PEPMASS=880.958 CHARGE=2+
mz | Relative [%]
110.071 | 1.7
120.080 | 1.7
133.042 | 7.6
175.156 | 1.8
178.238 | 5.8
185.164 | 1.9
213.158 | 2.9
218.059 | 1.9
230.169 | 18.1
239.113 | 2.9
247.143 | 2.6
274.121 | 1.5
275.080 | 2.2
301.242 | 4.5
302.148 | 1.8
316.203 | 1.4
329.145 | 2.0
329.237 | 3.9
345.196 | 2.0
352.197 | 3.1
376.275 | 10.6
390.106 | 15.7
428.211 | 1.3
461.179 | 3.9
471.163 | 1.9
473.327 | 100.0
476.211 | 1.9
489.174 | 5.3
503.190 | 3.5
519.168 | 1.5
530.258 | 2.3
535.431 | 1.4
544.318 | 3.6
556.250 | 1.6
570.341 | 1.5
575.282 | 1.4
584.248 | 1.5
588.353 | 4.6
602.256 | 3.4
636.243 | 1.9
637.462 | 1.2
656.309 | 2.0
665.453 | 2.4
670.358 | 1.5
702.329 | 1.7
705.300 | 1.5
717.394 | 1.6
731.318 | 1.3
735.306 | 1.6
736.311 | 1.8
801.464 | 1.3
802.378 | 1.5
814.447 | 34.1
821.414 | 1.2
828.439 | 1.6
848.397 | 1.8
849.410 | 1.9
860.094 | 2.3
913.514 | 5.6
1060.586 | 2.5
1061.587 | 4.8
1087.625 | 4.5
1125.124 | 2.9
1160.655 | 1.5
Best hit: VLC[Carbamidomethyl]GGDVFVPEDPK[TMT6plex]
ID confidence: 0.99
Modified residues: carbamidomethylation on C3 and a TMT 6/10/11-plex tag on K14
Molecular formula: C76[13C]4H126N17[15N]O24S
Matched intensity: 70%
Bond coverage: 9 of 13
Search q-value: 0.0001
Protein match: Aldehyde dehydrogenase domain-containing protein (ALDH9A1, A0ABI7W1L9)
Taxon: Felis catus
Observed mass: 1759.901 Da
Order not fixed by the main ion series: V1-L2, C3-D6
What each peak is:
376.275  y1
473.327  y2
588.353  y3
717.394  y4
814.447  y5
913.514  y6
1060.586  y7
213.158  b2
602.256  b6
848.397  b8
570.341  y3-H2O
584.248  b6-H2O
185.164  a2
345.196  a3
218.059  internal C[Carbamidomethyl]G
247.143  internal VF
274.121  internal LC[Carbamidomethyl]
275.080  internal C[Carbamidomethyl]GG
329.145  internal GGDV
390.106  internal C[Carbamidomethyl]GGD
120.080  imm F
133.042  imm C(cam)
230.169  whole tag

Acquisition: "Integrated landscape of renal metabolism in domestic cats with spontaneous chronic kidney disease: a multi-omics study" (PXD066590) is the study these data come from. Source species: Felis catus. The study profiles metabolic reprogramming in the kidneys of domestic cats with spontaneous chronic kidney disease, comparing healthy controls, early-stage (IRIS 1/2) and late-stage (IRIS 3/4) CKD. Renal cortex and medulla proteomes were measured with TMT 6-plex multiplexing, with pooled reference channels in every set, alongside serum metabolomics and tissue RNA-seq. The digesting enzyme was trypsin. Spectra were acquired on Orbitrap Fusion Lumos.